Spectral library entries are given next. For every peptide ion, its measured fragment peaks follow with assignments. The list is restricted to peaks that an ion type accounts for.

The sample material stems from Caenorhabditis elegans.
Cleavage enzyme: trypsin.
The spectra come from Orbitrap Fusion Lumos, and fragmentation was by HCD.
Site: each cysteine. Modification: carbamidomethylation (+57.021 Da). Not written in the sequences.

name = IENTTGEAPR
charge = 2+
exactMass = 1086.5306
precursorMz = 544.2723
845.415 100.0 = y_8+
215.140 53.0 = a_2+
630.324 50.6 = y_6+
974.459 42.7 = y_9+
243.135 37.8 = b_2+
529.277 36.4 = y_5+
731.370 28.5 = y_7+
272.173 17.3 = y_2+
343.212 15.9 = y_3+
957.437 11.9 = y_9-NH3+
472.251 10.7 = y_4+
414.702 10.4 = y_8-NH3++
Posterior probability: 99%